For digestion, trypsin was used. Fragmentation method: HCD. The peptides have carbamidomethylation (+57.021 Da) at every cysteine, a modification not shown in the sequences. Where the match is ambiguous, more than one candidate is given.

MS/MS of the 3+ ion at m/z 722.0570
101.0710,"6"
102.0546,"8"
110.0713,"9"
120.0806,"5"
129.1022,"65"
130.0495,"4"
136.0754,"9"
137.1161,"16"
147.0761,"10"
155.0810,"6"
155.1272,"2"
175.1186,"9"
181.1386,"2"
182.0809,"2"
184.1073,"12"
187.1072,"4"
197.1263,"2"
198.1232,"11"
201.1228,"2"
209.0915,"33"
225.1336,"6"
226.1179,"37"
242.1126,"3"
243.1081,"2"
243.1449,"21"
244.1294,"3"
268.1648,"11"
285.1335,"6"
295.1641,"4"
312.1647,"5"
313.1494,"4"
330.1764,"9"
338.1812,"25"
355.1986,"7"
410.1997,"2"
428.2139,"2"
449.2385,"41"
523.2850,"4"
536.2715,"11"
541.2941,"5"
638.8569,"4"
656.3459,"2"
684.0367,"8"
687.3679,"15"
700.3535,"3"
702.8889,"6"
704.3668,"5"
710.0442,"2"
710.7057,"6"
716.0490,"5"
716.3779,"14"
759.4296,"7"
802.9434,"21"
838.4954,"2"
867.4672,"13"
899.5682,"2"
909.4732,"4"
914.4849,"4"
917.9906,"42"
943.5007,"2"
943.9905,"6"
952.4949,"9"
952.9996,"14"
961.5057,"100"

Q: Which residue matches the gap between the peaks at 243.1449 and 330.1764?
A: gap=87.0315; residue=serine (S); residue mass=87.0320

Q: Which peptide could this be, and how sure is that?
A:
  NKSTESLQANVQRLKEYR [good]

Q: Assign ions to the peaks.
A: 961.5057 -> y16++, 917.9906 -> y15++, 226.1179 -> b2-NH3, 338.1812 -> y2, 243.1449 -> b2, 802.9434 -> y13++, 716.3779 -> prec-NH3+++, 952.9996 -> y16-NH3++, 867.4672 -> y14++, 330.1764 -> b3, 175.1186 -> y1, 952.4949 -> y16-H2O++, 136.0754 -> immonium Y, 102.0546 -> immonium E, 684.0367 -> y17+++, 759.4296 -> y12++, 702.8889 -> y11++, 101.0710 -> immonium Q, 225.1336 -> b2-H2O, 716.0490 -> prec-H2O+++, 312.1647 -> b3-H2O, 909.4732 -> y15-NH3++, 638.8569 -> y10++, 313.1494 -> b3-NH3, 201.1228 -> internal SL